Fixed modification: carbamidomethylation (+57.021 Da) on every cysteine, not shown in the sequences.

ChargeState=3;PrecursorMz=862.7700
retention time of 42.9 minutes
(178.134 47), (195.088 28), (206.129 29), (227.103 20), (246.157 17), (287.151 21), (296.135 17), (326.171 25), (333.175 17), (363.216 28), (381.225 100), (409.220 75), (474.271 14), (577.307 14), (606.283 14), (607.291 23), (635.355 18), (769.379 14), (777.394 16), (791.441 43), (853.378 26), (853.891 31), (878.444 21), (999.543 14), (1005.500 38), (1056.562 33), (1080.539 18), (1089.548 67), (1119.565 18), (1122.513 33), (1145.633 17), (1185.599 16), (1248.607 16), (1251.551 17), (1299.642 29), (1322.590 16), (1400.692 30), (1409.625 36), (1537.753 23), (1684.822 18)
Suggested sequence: LTGHPAPEVFHTNEGHAGFLGLER
P(correct): 90%
Precursor mass error: +4.1 ppm; Explained intensity: 58%; Backbone bonds with an ion: 11 of 23; Stretches of unproven order: L1-H4, P5-A6, P7-V9, H16-A17, G18-L20, G21-R24
Fragment matches: 195.09 internal GH; 227.10 internal PE; 296.14 internal TGH; 326.17 internal PEV; 381.23 a4; 409.22 b4; 474.27 y4; 577.31 b6; 769.38 y14(2+); 791.44 y7; 999.54 y9; 1005.50 y18(2+); 1056.56 y10; 1080.54 y20-18(2+); 1089.55 y20(2+); 1185.60 y11; 1299.64 y12; 1400.69 y13; 1537.75 y14; 1684.82 y15

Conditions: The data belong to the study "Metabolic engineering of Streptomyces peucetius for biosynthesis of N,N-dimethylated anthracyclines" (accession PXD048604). The sample material stems from Streptomyces peucetius subsp. caesius. The proteins had been digested by trypsin. Acquired on Q Exactive HF with HCD.